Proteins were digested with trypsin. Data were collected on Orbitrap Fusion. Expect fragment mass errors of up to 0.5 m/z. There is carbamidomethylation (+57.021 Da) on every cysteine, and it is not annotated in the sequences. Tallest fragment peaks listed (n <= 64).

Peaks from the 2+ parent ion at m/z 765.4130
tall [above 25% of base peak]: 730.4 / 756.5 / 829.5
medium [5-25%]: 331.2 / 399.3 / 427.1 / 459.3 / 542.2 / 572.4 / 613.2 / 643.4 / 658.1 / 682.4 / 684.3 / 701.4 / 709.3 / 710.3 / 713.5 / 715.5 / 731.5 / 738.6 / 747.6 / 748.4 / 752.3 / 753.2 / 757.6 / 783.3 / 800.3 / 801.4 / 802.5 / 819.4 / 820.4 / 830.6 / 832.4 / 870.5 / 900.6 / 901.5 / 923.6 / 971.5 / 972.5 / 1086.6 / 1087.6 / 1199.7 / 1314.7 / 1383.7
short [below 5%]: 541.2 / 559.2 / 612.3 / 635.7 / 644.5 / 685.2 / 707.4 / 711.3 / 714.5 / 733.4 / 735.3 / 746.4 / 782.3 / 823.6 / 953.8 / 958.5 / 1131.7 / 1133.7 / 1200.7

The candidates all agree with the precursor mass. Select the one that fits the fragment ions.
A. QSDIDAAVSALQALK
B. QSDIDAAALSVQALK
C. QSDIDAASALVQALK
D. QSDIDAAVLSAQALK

Answer: A
Count of matched b and y ions: 17 for A, 13 for B, 13 for C and 14 for D.

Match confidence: 99%
Annotated peaks:
331.2: y3
459.3: y4
572.4: y5
643.4: y6
730.4: y7
829.5: y8
900.6: y9
971.5: y10
1086.6: y11
1199.7: y12
1314.7: y13
559.2: b5
800.3: b8
958.5: b10
1383.7: b14
713.5: y7-NH3
427.1: b4-NH3
541.2: b5-H2O
542.2: b5-NH3
612.3: b6-H2O
613.2: b6-NH3
684.3: b7-NH3
782.3: b8-H2O
783.3: b8-NH3
870.5: b9-NH3
756.5: precursor-H2O++
644.5: y6 13C
685.2: b7-NH3 13C
714.5: y7-NH3 13C
731.5: y7 13C
801.4: b8 13C
830.6: y8 13C
901.5: y9 13C
972.5: y10 13C
1087.6: y11 13C
1200.7: y12 13C